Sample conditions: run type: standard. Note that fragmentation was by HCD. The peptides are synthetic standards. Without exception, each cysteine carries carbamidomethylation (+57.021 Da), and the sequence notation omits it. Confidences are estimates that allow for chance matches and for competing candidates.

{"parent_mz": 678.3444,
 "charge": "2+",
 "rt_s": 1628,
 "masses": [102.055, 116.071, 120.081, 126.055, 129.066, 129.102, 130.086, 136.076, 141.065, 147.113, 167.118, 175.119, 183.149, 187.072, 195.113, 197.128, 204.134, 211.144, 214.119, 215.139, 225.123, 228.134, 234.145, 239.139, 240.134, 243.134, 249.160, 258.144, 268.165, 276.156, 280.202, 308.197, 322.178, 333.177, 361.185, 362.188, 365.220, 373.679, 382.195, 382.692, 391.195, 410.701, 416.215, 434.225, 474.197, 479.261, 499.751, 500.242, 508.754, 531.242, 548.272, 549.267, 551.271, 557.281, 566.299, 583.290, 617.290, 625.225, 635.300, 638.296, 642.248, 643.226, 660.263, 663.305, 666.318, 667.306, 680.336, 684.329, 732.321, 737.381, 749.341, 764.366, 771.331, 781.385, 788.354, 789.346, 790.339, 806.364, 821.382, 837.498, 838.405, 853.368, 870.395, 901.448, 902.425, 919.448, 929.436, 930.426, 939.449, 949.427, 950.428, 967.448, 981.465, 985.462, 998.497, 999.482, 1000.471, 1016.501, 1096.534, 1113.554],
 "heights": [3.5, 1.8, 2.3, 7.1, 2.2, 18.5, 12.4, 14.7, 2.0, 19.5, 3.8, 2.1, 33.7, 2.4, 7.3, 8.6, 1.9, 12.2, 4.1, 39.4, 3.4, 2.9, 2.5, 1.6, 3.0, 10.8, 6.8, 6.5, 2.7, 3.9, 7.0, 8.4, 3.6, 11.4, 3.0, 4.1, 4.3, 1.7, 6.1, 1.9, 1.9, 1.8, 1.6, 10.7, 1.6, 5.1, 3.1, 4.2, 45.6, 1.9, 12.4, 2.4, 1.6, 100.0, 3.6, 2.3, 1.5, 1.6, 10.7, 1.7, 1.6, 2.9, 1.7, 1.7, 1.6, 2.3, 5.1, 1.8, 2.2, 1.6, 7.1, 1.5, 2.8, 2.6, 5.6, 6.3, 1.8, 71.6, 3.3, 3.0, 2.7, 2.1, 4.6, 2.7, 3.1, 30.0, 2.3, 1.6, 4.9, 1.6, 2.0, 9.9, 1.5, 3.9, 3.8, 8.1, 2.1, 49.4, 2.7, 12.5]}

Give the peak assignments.
147.113,y1
276.156,y2
333.177,y3
434.225,y4
548.272,y5
635.300,y6
749.341,y7
806.364,y8
919.448,y9
1016.501,y10
508.754,y10^2
1113.554,y11
557.281,y11^2
243.134,b2
129.102,y1-H2O
130.086,y1-NH3
258.144,y2-H2O
416.215,y4-H2O
531.242,y5-NH3
617.290,y6-H2O
732.321,y7-NH3
788.354,y8-H2O
789.346,y8-NH3
902.425,y9-NH3
998.497,y10-H2O
999.482,y10-NH3
499.751,y10-H2O^2
500.242,y10-NH3^2
1096.534,y11-NH3
225.123,b2-H2O
322.178,b3-H2O
102.055,a1
215.139,a2
167.118,int(PP-CO)
183.149,int(LP-CO)
187.072,int(GE)
195.113,int(PP)
211.144,int(LP)
268.165,int(PIG)
308.197,int(LPP)
365.220,int(PPIG)
479.261,int(PPIGN)

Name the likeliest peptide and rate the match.
ELPPIGNSNTGEK
Match probability: 0.99

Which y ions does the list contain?
y1, y2, y3, y4, y5, y6, y7, y8, y9, y10 and y11.